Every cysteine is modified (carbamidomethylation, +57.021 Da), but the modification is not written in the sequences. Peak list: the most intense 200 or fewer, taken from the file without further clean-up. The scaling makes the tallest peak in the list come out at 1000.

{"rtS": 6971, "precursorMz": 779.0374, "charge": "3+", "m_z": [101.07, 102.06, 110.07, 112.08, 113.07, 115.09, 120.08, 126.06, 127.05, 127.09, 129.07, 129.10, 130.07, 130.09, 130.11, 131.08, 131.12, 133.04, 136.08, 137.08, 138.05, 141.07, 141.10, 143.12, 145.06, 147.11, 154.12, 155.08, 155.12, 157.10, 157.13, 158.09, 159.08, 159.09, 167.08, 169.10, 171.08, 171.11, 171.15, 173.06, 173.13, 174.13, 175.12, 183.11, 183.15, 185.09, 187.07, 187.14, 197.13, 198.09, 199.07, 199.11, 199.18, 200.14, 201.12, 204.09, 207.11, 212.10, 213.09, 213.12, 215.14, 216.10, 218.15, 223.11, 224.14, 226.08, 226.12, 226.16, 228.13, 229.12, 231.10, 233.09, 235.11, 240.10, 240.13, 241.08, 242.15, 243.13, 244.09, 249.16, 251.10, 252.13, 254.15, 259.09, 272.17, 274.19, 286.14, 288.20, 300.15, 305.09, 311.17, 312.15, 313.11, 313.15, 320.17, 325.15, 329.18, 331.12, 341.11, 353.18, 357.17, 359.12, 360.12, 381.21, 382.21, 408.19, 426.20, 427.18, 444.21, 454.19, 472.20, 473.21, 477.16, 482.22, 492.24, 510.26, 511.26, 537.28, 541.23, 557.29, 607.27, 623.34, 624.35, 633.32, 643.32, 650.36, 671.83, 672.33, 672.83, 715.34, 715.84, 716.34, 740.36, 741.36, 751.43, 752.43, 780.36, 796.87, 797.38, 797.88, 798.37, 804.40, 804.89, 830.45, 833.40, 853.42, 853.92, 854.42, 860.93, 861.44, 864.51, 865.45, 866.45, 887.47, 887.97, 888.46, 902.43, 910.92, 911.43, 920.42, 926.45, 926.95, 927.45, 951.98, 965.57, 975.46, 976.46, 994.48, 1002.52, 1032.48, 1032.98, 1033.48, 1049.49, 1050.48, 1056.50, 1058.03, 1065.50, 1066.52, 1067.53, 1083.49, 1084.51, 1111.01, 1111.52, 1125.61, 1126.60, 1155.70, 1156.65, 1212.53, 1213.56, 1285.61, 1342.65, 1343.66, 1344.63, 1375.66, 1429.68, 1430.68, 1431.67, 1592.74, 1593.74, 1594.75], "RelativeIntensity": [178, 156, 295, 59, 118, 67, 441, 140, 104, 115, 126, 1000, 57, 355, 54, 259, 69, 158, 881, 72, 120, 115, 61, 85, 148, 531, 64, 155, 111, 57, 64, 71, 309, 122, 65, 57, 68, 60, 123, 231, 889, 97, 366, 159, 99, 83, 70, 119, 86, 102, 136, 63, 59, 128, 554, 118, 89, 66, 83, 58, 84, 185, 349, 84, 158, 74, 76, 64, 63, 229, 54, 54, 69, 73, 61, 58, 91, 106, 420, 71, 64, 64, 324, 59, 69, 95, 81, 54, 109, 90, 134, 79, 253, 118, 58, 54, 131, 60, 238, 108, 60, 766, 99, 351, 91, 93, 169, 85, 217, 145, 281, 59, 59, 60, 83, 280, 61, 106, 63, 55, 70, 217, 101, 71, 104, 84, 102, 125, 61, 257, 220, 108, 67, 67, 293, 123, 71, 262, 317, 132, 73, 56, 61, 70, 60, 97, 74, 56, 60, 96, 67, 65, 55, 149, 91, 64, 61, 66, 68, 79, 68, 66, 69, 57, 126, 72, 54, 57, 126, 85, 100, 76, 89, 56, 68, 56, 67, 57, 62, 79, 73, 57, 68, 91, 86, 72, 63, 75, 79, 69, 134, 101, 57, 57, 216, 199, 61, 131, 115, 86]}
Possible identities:
1. ASLN[+0.9840]GADIYSGCCTLKIEYAK | 99%
Elemental formula: C100H159N25O35S2; Calculated mass: 2334.0872 Da; Mass error: +1.4 ppm; Matched intensity: 47%; Source protein: Heterogeneous nuclear ribonucleoprotein L (HNRNPL, P14866); Precursor neutral mass: 2334.090 Da; Residues whose order the peaks leave open: A1-S2, N4-G5
Fragment assignments: y1-H2O 129.10 | imm Y 136.08 | int. N[+0.9840]GAD 359.12 | y2-NH3 201.12 | y1 147.11 | int. N[+0.9840]GA 244.09 | y1-NH3 130.09 | y3 381.21 | y2 218.15 | b3-H2O 254.15 | y13++ isotope 797.38 | b2 159.08 | y6 751.43 | y4 510.26 | y13++ 796.87 | a2 131.08 | y12++ 715.34 | y12++ isotope 715.84 | y5 623.34 | b5 444.21 | y12 1429.68 | y12 isotope 1430.68 | b5-H2O 426.20 | imm C(cam) 133.04 | imm E 102.06 | y11 1342.65 | y13++ 2nd isotope 797.88 | y13 1592.74 | y2-H2O 200.14 | y8 965.57 | y11++ isotope 672.33 | y6 isotope 752.43 | y13 isotope 1593.74 | b2-H2O 141.07 | int. ADI 300.15 | y12++ 2nd isotope 716.34 | y10++ 643.32 | y11++ 671.83 | y5 isotope 624.35 | y11 isotope 1343.66 | y18++ isotope 1032.98 | int. N[+0.9840]GAD isotope 360.12 | y14++ 853.42 | y3 isotope 382.21 | int. SGC 305.09 | y13 2nd isotope 1594.75 | b5-NH3 427.18 | y18++ 1032.48 | y4-H2O 492.24 | int. LN[+0.9840]G 286.14 | y18++ 2nd isotope 1033.48 | y14++ isotope 853.92 | imm Y isotope 137.08 | y15++ isotope 911.43 | y7 864.51 | y15++ 910.92 | y4 isotope 511.26 | y14++ 2nd isotope 854.42 | y1-H2O isotope 130.11

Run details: Source organism: Homo sapiens. Sample details: material: peripheral blood mononuclear cells; treatment: untreated control; extract: nuclear proteins; method: Q Exactive LC-MS/MS. The sample was digested using trypsin. Fragmented by HCD.